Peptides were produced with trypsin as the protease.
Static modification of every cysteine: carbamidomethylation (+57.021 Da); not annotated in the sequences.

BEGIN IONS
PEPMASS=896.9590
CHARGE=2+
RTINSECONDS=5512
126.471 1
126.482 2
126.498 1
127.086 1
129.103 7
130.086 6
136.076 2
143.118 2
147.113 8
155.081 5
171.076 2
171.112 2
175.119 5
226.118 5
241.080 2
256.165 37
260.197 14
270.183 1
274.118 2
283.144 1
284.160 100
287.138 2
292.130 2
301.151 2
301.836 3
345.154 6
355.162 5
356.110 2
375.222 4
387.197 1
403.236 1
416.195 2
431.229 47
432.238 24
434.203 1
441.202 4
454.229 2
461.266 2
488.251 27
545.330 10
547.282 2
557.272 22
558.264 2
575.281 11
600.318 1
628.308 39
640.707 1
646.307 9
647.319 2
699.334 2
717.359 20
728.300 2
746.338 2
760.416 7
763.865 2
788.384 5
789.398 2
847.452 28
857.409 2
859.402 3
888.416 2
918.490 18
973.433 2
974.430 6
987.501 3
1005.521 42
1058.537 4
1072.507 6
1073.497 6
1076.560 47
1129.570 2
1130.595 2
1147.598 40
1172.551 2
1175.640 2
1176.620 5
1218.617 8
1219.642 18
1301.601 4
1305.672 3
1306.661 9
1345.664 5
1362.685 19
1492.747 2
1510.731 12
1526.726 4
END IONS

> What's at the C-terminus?
The residue is lysine (K).

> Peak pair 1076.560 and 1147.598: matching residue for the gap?
The gap equals 71.038 and corresponds to alanine (A), which has a residue mass of 71.037.

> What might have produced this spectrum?
[Acetyl]-AGLFGSAAASASNTLGDLK - 99%

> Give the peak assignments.
129.103 = y1-H2O, 130.086 = y1-NH3, 143.118 = GL-CO internal, 147.113 = y1, 171.076 = b2, 171.112 = GL internal, 256.165 = a3, 260.197 = y2, 274.118 = FGS-H2O internal, 284.160 = b3, 292.130 = FGS internal, 301.151 = SAAA internal, 375.222 = y3, 403.236 = a4, 431.229 = b4, 488.251 = b5, 545.330 = y5, 557.272 = b6-H2O, 575.281 = b6, 628.308 = b7-H2O, 717.359 = b8, 760.416 = y7, 788.384 = b9, 847.452 = y8, 857.409 = b10-H2O, 918.490 = y9, 987.501 = y10-H2O, 1005.521 = y10, 1058.537 = y11-H2O, 1076.560 = y11, 1129.570 = y12-H2O, 1147.598 = y12, 1218.617 = y13, 1305.672 = y14, 1345.664 = y15-NH3, 1362.685 = y15, 1492.747 = y16-NH3

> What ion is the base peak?
Ion b3 is the peak at m/z 284.160: the first 3 residues (AGL), charge 1+.

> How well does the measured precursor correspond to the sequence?
The m/z calculates to 896.9574, so the error is +1.8 ppm.